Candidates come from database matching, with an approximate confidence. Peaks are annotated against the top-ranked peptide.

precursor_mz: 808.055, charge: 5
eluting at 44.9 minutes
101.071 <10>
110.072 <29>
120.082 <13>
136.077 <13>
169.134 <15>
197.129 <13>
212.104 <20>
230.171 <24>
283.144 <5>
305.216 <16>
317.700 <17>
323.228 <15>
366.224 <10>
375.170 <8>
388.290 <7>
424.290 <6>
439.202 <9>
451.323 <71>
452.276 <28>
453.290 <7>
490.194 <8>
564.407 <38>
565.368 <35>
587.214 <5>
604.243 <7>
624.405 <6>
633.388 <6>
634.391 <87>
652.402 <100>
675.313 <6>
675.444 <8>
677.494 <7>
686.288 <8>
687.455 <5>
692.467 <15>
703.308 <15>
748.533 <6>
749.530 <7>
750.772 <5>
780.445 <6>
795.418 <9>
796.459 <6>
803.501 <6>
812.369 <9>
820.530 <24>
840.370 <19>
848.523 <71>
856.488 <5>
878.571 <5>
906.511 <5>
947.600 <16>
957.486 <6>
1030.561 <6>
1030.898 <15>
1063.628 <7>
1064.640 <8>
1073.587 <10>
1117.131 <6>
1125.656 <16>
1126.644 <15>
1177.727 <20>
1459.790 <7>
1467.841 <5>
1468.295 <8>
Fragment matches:
* 451.323 = y1 +K(+304.21)
* 564.407 = y2 +L
* 692.467 = y3 +Q
* 820.530 = y4 +Q
* 1177.727 = y7 +PFL
* 1125.656 = y13^2
* 750.772 = y13^3
* 796.459 = y14^3 +H
* 1030.561 = y20^3
* 565.368 = b2 +(+304.21)-FL
* 652.402 = b3 +S
* 848.523 = b5 +PV
* 947.600 = b6 +V
* 675.444 = y3-NH3
* 803.501 = y4-NH3
* 1117.131 = y13-NH3^2
* 634.391 = b3-H2O
* 424.290 = a1
* 624.405 = a3
* 169.134 = internal-PV-CO
* 197.129 = internal-PV
* 212.104 = internal-PN
* 375.170 = internal-PNY
* 490.194 = internal-PNYD
* 604.243 = internal-PNYDN
* 703.308 = internal-PNYDNV
* 101.071 = Q immonium
* 110.072 = H immonium
* 120.082 = F immonium
* 136.077 = Y immonium
* 305.216 = whole tag
* 1030.898 = y20^3+i
Sequence: (+304.21)-FLSPVVPNYDNVHPNYHK(+304.21)EPFLQQLK(+304.21)
Probability correct: 90%
Also possible: none
Elemental formula: C171[13C]21H290N40[15N]6O48
From protein: Eukaryotic translation initiation factor 3 subunit L (Eif3l, Q8QZY1)
Residues: 420-445
Protein's organism: Mus musculus

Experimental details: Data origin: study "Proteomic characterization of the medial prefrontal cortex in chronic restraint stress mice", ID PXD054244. The material is from Mus musculus. Cleavage enzyme: trypsin. The spectra were recorded on Orbitrap Fusion Lumos.